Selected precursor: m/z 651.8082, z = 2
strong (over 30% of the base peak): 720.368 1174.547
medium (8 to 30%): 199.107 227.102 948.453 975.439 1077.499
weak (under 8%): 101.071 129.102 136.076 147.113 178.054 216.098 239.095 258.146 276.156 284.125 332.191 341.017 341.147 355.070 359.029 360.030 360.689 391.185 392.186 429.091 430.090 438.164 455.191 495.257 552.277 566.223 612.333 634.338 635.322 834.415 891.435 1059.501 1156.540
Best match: GAPEGGNPAGYGGAK
Conf.: 0.99
Molecular formula: C55H83N17O20
Precursor mass error: +1.4 ppm
Backbone bonds with an ion: 10 of 14
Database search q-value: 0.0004
Source protein: Heterogeneous nuclear ribonucleoprotein 1-like (LOC104223612, A0A1U7WFE5)
Order not fixed by the main ion series: G1-A2, P8-A9, G12-A14
Labelled peaks:
147.113,y1 +K
332.191,y4 +GGA
495.257,y5 +Y
552.277,y6 +G
720.368,y8 +PA
360.689,y8²⁺
834.415,y9 +N
891.435,y10 +G
948.453,y11 +G
1077.499,y12 +E
1174.547,y13 +P
129.102,y1-H2O
258.146,y3-NH3
1156.540,y13-H2O
566.223,b7-NH3
101.071,a2
199.107,int. PE-CO
227.102,int. PE
284.125,int. PEG
341.147,int. PEGG
455.191,int. PEGGN
136.076,immonium Y

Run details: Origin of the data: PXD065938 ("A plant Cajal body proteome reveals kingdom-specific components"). Sample: Nicotiana benthamiana. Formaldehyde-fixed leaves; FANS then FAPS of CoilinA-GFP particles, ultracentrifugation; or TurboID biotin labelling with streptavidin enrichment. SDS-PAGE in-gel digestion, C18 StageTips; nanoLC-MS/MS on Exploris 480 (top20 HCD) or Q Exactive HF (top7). Experimental condition: material: leaf nuclear fractions and isolated Cajal bodies; extract: fluorescence-activated sorted nuclei and particles, crosslink reversed; method: label-free, Orbitrap Exploris 480, top20 HCD; pooled peak list. The digestion used trypsin. Fragments with a clear isotope pattern were recalculated as singly charged ions.